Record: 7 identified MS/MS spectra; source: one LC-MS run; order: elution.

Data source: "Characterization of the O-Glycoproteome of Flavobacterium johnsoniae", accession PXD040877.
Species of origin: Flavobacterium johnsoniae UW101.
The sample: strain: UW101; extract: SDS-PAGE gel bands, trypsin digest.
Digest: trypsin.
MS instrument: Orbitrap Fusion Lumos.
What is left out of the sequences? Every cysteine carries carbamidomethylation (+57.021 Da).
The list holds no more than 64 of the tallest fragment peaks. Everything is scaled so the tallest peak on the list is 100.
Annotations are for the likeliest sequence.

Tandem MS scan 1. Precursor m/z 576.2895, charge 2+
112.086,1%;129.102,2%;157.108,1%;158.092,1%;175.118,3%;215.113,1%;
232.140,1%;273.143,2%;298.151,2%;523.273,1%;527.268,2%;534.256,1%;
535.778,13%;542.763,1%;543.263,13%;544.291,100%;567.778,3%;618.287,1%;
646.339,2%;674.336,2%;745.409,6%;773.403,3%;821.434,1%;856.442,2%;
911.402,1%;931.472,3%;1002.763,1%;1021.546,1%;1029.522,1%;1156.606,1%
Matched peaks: imm(R-NH3) 112.086, y1-H2O+ 157.108, y1-NH3+ 158.092, y1+ 175.118, y2-NH3+ 215.113, y2+ 232.140, b4+ 527.268, parent-CH4SO++ 544.291, parent-NH3++ 567.778, a5+ 646.339, b5+ 674.336, a6+ 745.409, b6+ 773.403, b7-CH4SO+ 856.442, y8-CH4SO+ 931.472
Interpretation: RQNQFVM[Oxidation]GR - 90%
PTMs: oxidation on M7 | Chemical formula: C47H78N18O14S

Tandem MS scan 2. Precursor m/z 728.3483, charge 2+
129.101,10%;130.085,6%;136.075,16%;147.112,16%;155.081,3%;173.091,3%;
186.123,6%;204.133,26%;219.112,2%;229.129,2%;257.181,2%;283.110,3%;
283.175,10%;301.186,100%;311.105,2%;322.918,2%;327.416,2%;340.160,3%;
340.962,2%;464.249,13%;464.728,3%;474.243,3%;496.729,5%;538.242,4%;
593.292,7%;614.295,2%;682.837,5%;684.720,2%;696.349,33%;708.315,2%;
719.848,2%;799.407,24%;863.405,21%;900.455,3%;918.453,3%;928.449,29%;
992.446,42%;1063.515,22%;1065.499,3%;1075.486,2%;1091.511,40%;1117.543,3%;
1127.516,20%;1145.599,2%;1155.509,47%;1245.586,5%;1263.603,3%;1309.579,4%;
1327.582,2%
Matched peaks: y1-H2O+ 129.101, y1-NH3+ 130.085, imm(Y) 136.075, y1+ 147.112, internal PG 155.081, y2-H2O+ 186.123, y2+ 204.133, a2+ 283.110, y3-H2O+ 283.175, y3+ 301.186, b2+ 311.105, y4+ 464.249, b4-CH4SO+ 474.243, b8++ 496.729, b4+ 538.242, y5+ 593.292, parent-CH4SO++ 696.349, y6+ 708.315, b7-CH4SO+ 799.407, b7+ 863.405, y8+ 918.453, b8-CH4SO+ 928.449, b8+ 992.446, b9-CH4SO+ 1091.511, a9+ 1127.516, y10+ 1145.599, b9+ 1155.509, b11-CH4SO+ 1245.586, b11+ 1309.579
Interpretation: M[Oxidation]YARPIDEYPGK - 99%
PTMs: oxidation on M1 | Chemical formula: C65H98N16O20S

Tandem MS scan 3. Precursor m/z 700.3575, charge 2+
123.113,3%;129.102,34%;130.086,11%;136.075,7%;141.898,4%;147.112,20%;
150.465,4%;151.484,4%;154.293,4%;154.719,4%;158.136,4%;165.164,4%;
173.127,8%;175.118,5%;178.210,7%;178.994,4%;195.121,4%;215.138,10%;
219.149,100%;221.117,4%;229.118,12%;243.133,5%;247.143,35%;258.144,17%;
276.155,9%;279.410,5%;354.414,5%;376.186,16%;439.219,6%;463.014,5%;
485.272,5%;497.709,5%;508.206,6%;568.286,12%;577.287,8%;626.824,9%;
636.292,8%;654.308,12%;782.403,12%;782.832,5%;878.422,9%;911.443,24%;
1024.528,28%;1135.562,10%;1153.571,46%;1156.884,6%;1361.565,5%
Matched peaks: y1-H2O+ 129.102, y1-NH3+ 130.086, imm(Y) 136.075, y1+ 147.112, internal EL-CO 215.138, a2+ 219.149, internal VE 229.118, internal EL 243.133, b2+ 247.143, y2-H2O+ 258.144, y2+ 276.155, b3+ 376.186, y3+ 439.219, internal LEKN 485.272, internal NTYE 508.206, y9-H2O++ 568.286, y9++ 577.287, y10++ 626.824, y5-H2O+ 636.292, y5+ 654.308, y6+ 782.403, y7+ 911.443, y8+ 1024.528, y9-H2O+ 1135.562, y9+ 1153.571
Interpretation: FVELEKNTYEK - 99%
PTMs: none | Chemical formula: C64H98N14O21

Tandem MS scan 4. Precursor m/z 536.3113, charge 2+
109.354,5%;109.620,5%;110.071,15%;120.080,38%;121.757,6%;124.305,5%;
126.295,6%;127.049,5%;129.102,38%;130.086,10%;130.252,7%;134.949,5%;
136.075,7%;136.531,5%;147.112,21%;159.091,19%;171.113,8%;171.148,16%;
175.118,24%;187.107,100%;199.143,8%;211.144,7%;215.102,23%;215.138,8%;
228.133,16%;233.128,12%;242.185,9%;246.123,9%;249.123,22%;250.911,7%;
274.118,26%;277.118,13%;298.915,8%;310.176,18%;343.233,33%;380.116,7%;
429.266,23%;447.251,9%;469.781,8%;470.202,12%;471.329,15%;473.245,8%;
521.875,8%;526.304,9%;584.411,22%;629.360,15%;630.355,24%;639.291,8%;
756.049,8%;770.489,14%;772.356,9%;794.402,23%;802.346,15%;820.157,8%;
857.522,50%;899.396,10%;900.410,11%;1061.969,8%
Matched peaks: y1-H2O+ 129.102, y1-NH3+ 130.086, y1+ 147.112, imm(W) 159.091, a2+ 187.107, b2+ 215.102, y3+ 343.233, y7++ 429.266, b4-H2O+ 470.202, y4+ 471.329, y5+ 584.411, y6+ 770.489, y7+ 857.522
Interpretation: DVSWIKPVK - 99%
PTMs: none | Chemical formula: C51H82N12O13

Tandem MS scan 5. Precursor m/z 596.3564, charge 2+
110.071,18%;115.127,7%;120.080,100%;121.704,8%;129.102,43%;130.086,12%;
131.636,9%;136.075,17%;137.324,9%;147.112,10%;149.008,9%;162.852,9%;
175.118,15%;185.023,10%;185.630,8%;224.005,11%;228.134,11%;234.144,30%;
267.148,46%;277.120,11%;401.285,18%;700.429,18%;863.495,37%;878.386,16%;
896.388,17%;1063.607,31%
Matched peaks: imm(Y) 136.075, y1+ 175.118, y3+ 401.285, y6+ 700.429, y7+ 863.495, y9+ 1063.607
Interpretation: KSLYLADLLR - 99%
PTMs: none | Chemical formula: C55H94N14O15

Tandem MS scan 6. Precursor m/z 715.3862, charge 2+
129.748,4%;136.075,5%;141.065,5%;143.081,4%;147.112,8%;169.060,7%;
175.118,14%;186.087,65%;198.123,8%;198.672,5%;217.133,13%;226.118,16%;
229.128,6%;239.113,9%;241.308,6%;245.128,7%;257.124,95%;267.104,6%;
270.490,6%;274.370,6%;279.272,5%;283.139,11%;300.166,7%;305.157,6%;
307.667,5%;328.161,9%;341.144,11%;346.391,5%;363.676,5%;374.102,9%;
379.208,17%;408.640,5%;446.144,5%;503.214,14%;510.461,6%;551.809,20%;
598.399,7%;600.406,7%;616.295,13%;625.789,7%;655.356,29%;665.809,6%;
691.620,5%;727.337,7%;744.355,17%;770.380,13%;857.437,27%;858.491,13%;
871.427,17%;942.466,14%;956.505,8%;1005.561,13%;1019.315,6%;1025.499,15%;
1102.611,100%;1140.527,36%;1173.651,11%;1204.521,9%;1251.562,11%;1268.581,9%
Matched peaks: internal AA 143.081, y1+ 147.112, b2-NH3+ 169.060, b2+ 186.087, internal PF-CO 217.133, a3+ 229.128, b3-H2O+ 239.113, internal PF 245.128, b3+ 257.124, a4+ 300.166, b4+ 328.161, internal PFEE 503.214, y9++ 551.809, y5+ 600.406, internal PFEEL 616.295, internal PFEELQ 744.355, y7+ 858.491, y8+ 1005.561, y9+ 1102.611, y10+ 1173.651
Interpretation: ANAAPFEELQLVK - 99%
PTMs: none | Chemical formula: C65H104N16O20

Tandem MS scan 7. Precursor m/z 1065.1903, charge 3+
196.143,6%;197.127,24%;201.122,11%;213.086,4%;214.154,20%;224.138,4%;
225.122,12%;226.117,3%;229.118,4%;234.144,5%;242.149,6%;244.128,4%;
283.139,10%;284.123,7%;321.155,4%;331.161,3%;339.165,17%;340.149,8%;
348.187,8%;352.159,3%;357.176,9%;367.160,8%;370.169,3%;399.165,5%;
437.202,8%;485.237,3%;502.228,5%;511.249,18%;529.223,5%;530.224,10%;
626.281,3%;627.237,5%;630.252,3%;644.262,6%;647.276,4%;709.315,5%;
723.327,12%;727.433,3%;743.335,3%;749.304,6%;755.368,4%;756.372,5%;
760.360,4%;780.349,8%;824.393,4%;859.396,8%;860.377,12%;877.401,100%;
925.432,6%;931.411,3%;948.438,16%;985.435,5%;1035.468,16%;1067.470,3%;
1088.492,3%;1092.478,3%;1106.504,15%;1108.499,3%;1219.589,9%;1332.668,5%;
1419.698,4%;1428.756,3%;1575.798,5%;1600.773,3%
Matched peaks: internal LS 201.122, internal DP 213.086, a2+ 214.154, b2-H2O+ 224.138, b2-NH3+ 225.122, internal APG 226.117, internal LD 229.118, y2+ 234.144, b2+ 242.149, internal DK 244.128, internal PAN 283.139, internal DPA 284.123, y3-NH3+ 331.161, b3-H2O+ 339.165, b3-NH3+ 340.149, y3+ 348.187, b3+ 357.176, internal PGPD 367.160, internal PANS 370.169, b4-NH3+ 437.202, y4+ 511.249, internal PGPDY 530.224, y5+ 626.281, internal PGPDYN 644.262, internal PANSYN 647.276, b7-NH3+ 709.315, y6+ 723.327, y7+ 780.349, y8-H2O+ 859.396, y8-NH3+ 860.377, y8+ 877.401, y9-NH3+ 931.411, y9+ 948.438, b9-H2O+ 985.435, y10+ 1035.468, y11-H2O+ 1088.492, y11+ 1106.504, y12+ 1219.589, y13+ 1332.668, y15+ 1575.798
Interpretation: QLDPANSYNLSQTSVDKLLASAPGPDYNSK - 99%
PTMs: none | Chemical formula: C138H217N37O50